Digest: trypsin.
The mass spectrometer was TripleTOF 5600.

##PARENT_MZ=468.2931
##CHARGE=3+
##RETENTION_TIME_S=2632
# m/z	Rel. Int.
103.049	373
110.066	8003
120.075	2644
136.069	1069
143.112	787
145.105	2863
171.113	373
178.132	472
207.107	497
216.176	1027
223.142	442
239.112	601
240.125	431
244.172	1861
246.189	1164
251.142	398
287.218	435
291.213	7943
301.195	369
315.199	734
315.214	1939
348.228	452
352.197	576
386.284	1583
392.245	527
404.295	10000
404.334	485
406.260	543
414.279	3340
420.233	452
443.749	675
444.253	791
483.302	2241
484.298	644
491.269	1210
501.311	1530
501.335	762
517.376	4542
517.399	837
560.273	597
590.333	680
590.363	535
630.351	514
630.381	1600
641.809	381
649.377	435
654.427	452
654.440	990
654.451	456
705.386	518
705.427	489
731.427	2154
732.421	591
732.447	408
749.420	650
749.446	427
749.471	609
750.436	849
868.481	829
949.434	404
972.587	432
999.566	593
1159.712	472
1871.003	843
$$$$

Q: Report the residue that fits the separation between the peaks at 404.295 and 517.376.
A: gap=113.081; residue=leucine or isoleucine (L/I); residue mass=113.084

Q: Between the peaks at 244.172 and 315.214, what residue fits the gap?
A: The spacing of 71.042 matches alanine (A), whose residue mass is 71.037.

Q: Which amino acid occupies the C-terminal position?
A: Residue: lysine (K).

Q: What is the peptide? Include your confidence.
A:
- [iTRAQ4plex]-VAVSFTHIIK[iTRAQ4plex] (high)

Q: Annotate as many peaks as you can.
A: internal AV (171.11), internal TH (239.11), b1 (244.17), a2 (287.22), y1 (291.21), b2 (315.21), internal THI (352.20), a3 (386.28), y2 (404.30), b3 (414.28), b7^2 (443.75), b4-H2O (483.30), b4 (501.31), y3 (517.38), b5-H2O (630.38), y4 (654.44), b6-H2O (731.43), b6 (749.42), b7-H2O (868.48), b8 (999.57), y9 (1159.71)

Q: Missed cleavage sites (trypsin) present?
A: Zero.

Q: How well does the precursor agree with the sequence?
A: The expected m/z is 468.2935, making the error -0.9 ppm.

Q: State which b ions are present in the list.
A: b1, b2, b3, b4, b6, b7 and b8.

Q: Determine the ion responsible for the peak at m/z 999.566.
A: The peak at m/z 999.566 belongs to b8, i.e. the first 8 residues (VAVSFTHI), charge 1+.